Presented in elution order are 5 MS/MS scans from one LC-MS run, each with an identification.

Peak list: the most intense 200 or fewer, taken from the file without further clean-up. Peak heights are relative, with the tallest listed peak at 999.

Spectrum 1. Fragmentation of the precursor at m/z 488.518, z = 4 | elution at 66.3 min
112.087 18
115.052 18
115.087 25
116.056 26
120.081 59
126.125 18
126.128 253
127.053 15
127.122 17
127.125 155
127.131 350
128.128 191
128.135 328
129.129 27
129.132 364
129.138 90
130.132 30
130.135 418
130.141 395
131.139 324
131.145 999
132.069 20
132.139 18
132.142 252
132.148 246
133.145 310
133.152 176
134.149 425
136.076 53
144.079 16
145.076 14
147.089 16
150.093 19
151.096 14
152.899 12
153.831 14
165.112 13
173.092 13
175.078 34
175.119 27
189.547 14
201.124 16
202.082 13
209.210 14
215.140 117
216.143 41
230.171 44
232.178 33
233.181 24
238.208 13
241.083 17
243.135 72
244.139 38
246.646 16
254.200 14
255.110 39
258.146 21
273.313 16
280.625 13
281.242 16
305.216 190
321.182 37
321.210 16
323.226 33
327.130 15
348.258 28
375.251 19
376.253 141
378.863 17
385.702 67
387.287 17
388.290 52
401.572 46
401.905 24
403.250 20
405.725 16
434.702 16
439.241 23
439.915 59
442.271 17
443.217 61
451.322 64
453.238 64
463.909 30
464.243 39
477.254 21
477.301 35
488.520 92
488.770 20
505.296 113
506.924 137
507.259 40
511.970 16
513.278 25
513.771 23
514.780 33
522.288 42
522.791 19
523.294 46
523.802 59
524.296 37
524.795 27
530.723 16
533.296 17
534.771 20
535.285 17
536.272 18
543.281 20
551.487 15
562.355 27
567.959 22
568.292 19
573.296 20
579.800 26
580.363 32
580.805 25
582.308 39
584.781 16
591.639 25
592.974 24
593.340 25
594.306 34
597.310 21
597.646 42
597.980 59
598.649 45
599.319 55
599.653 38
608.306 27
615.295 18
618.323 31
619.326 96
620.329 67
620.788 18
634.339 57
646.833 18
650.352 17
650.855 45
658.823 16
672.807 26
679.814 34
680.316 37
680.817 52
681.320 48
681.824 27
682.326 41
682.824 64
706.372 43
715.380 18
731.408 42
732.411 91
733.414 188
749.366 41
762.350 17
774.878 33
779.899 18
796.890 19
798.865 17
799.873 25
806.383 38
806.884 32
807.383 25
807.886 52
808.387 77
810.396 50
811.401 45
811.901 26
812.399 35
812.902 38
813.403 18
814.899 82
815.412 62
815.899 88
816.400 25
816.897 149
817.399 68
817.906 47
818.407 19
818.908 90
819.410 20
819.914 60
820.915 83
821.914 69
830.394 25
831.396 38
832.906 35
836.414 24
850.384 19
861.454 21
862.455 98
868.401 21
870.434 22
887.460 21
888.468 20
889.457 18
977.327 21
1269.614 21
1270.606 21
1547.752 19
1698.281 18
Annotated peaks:
m/z 451.322: y1+
m/z 580.363: y2+
m/z 442.271: y4++
m/z 523.802: y5++
m/z 401.572: y6+++
m/z 439.915: y7+++
m/z 376.253: b1+
m/z 505.296: b2+
m/z 634.339: b3+
m/z 749.366: b4+
m/z 453.238: b5++
m/z 534.771: b6++
m/z 608.306: b7++
m/z 562.355: y2-H2O+
m/z 593.340: y6-NH3++
m/z 650.855: y7-NH3++
m/z 715.380: y8-NH3++
m/z 779.899: y9-NH3++
m/z 887.460: b5-H2O+
m/z 348.258: a1+
m/z 477.301: a2+
m/z 488.520: parent++++
m/z 112.087: imm R-NH3
m/z 120.081: imm F
m/z 136.076: imm Y
m/z 305.216: cleaved tag
m/z 126.125: tag reporter
m/z 126.128: tag reporter
m/z 127.122: tag reporter
m/z 127.125: tag reporter
m/z 127.131: tag reporter
m/z 128.128: tag reporter
m/z 128.135: tag reporter
m/z 129.129: tag reporter
m/z 129.132: tag reporter
m/z 129.138: tag reporter
m/z 130.132: tag reporter
m/z 130.135: tag reporter
m/z 130.141: tag reporter
m/z 131.139: tag reporter
m/z 131.145: tag reporter
m/z 132.139: tag reporter
m/z 132.142: tag reporter
m/z 132.148: tag reporter
m/z 133.145: tag reporter
m/z 133.152: tag reporter
m/z 134.149: tag reporter
m/z 401.905: y6+++ 13C
m/z 488.770: parent++++ 13C
m/z 888.468: b5-H2O+ 13C
Proposed peptides:
* (tmtpro)-AEEDRYFREK(tmtpro)	99%
Calculated mass: 1950.0456 Da | Share of listed intensity explained: 56% | Backbone bonds with an ion: 9 of 9 | Species: Mus musculus

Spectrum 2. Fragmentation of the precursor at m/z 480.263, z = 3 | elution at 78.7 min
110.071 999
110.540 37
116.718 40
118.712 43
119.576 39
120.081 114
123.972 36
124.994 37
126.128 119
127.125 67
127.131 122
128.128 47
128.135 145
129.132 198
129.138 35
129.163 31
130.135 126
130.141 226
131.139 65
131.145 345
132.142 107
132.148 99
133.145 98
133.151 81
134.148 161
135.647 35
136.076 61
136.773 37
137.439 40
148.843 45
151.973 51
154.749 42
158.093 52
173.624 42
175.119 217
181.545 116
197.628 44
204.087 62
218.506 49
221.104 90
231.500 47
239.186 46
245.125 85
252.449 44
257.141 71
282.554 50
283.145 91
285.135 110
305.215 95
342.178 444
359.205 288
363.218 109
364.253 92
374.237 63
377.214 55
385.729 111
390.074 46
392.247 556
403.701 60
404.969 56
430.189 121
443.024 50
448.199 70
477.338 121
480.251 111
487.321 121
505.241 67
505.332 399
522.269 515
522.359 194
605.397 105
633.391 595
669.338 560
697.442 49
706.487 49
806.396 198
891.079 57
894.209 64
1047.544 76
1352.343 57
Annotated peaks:
m/z 175.119: y1+
m/z 359.205: y3+
m/z 522.269: y4+
m/z 669.338: y5+
m/z 806.396: y6+
m/z 403.701: y6++
m/z 1047.544: y8+
m/z 392.247: b1+
m/z 505.332: b2+
m/z 633.391: b3+
m/z 385.729: b4++
m/z 158.093: y1-NH3+
m/z 245.125: y2-NH3+
m/z 342.178: y3-NH3+
m/z 505.241: y4-NH3+
m/z 487.321: b2-H2O+
m/z 377.214: b4-NH3++
m/z 364.253: a1+
m/z 477.338: a2+
m/z 605.397: a3+
m/z 257.141: int HF-CO
m/z 285.135: int HF
m/z 448.199: int HFY
m/z 110.071: imm H
m/z 120.081: imm F
m/z 136.076: imm Y
m/z 305.215: cleaved tag
m/z 126.128: tag reporter
m/z 127.125: tag reporter
m/z 127.131: tag reporter
m/z 128.128: tag reporter
m/z 128.135: tag reporter
m/z 129.132: tag reporter
m/z 129.138: tag reporter
m/z 130.135: tag reporter
m/z 130.141: tag reporter
m/z 131.139: tag reporter
m/z 131.145: tag reporter
m/z 132.142: tag reporter
m/z 132.148: tag reporter
m/z 133.145: tag reporter
m/z 133.151: tag reporter
m/z 134.148: tag reporter
Proposed peptides:
* (tmtpro)-SLQHFYPSR	99%
Calculated mass: 1437.7689 Da | Share of listed intensity explained: 79% | Backbone bonds with an ion: 7 of 8 | Species: Mus musculus

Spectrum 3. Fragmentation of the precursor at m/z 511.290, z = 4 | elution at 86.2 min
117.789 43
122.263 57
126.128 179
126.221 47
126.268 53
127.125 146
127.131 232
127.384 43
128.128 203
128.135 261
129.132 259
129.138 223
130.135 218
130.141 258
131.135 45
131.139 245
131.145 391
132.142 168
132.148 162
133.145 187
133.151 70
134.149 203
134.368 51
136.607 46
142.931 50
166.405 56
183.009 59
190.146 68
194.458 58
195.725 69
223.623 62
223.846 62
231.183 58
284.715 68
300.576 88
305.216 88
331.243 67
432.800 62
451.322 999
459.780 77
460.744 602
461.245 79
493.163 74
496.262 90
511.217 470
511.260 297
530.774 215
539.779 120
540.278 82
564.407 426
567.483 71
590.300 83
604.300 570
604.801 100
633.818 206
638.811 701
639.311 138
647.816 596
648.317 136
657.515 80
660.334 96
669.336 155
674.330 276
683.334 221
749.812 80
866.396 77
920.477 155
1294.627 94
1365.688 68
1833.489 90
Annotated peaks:
m/z 451.322: y1+
m/z 564.407: y2+
m/z 920.477: b6+
m/z 460.744: b6++
m/z 496.262: b7++
m/z 539.779: b8++
m/z 604.300: b9++
m/z 1294.627: b10+
m/z 647.816: b10++
m/z 683.334: b11++
m/z 530.774: b8-H2O++
m/z 638.811: b10-H2O++
m/z 674.330: b11-H2O++
m/z 305.216: cleaved tag
m/z 126.128: tag reporter
m/z 127.125: tag reporter
m/z 127.131: tag reporter
m/z 128.128: tag reporter
m/z 128.135: tag reporter
m/z 129.132: tag reporter
m/z 129.138: tag reporter
m/z 130.135: tag reporter
m/z 130.141: tag reporter
m/z 131.135: tag reporter
m/z 131.139: tag reporter
m/z 131.145: tag reporter
m/z 132.142: tag reporter
m/z 132.148: tag reporter
m/z 133.145: tag reporter
m/z 133.151: tag reporter
m/z 134.149: tag reporter
m/z 461.245: b6++ 13C
m/z 540.278: b8++ 13C
m/z 604.801: b9++ 13C
m/z 639.311: b10-H2O++ 13C
m/z 648.317: b10++ 13C
Proposed peptides:
* (tmtpro)-RDTAGDASESALLK(tmtpro)	99%
Calculated mass: 2041.1301 Da | Share of listed intensity explained: 75% | Backbone bonds with an ion: 8 of 13 | Species: Mus musculus

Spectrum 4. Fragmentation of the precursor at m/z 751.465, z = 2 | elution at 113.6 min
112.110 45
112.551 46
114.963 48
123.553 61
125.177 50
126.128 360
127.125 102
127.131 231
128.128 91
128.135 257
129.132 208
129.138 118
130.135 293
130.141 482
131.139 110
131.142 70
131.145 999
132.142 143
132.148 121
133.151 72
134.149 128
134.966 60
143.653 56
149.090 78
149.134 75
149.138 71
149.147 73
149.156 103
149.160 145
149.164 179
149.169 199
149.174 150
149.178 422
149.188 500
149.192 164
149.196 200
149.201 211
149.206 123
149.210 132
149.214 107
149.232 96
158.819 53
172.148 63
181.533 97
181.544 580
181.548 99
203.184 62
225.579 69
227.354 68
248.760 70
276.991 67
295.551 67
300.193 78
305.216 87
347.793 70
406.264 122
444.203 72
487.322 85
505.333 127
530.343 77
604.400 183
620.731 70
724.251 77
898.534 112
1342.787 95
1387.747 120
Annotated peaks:
m/z 898.534: y5+
m/z 406.264: b1+
m/z 505.333: b2+
m/z 604.400: b3+
m/z 487.322: b2-H2O+
m/z 305.216: cleaved tag
m/z 126.128: tag reporter
m/z 127.125: tag reporter
m/z 127.131: tag reporter
m/z 128.128: tag reporter
m/z 128.135: tag reporter
m/z 129.132: tag reporter
m/z 129.138: tag reporter
m/z 130.135: tag reporter
m/z 130.141: tag reporter
m/z 131.139: tag reporter
m/z 131.142: tag reporter
m/z 131.145: tag reporter
m/z 132.142: tag reporter
m/z 132.148: tag reporter
m/z 133.151: tag reporter
m/z 134.149: tag reporter
Proposed peptides:
* (tmtpro)-TVVYNK(tmtpro)GL	90%
Calculated mass: 1500.9161 Da | Share of listed intensity explained: 46% | Backbone bonds with an ion: 3 of 7 | Species: Mus musculus

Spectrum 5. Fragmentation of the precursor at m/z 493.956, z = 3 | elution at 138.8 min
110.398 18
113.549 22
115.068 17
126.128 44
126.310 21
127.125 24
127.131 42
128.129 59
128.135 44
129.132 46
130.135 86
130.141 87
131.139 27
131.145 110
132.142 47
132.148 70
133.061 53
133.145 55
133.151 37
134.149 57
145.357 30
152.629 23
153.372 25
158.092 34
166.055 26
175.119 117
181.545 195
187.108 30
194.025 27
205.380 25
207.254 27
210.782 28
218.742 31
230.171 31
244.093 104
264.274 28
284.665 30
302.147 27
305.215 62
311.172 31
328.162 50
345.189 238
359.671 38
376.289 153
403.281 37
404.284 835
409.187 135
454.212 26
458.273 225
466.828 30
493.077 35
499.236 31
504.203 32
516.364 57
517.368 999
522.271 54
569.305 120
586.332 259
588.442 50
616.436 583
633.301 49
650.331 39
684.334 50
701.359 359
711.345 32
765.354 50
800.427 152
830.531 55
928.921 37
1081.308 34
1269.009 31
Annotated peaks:
m/z 175.119: y1+
m/z 409.187: y3+
m/z 522.271: y4+
m/z 650.331: y5+
m/z 765.354: y6+
m/z 404.284: b1+
m/z 517.368: b2+
m/z 616.436: b3+
m/z 830.531: b5+
m/z 158.092: y1-NH3+
m/z 345.189: y3-CH4SO+
m/z 458.273: y4-CH4SO+
m/z 586.332: y5-CH4SO+
m/z 633.301: y5-NH3+
m/z 701.359: y6-CH4SO+
m/z 800.427: y7-CH4SO+
m/z 376.289: a1+
m/z 588.442: a3+
m/z 244.093: int DQ
m/z 305.215: cleaved tag
m/z 126.128: tag reporter
m/z 127.125: tag reporter
m/z 127.131: tag reporter
m/z 128.129: tag reporter
m/z 128.135: tag reporter
m/z 129.132: tag reporter
m/z 130.135: tag reporter
m/z 130.141: tag reporter
m/z 131.139: tag reporter
m/z 131.145: tag reporter
m/z 132.142: tag reporter
m/z 132.148: tag reporter
m/z 133.145: tag reporter
m/z 133.151: tag reporter
m/z 134.149: tag reporter
Proposed peptides:
* (tmtpro)-VLVVDQLSM(ox)R	99%
Calculated mass: 1478.8451 Da | Share of listed intensity explained: 80% | Backbone bonds with an ion: 8 of 9 | Species: Mus musculus

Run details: The sample derives from Mus musculus. Sample conditions: strain: Ts65Dn x B6C3F1 offspring; material: cerebral cortex synaptic fraction; extract: Triton-insoluble synaptic fraction. For digestion, trypsin was used. Measured on Orbitrap Fusion.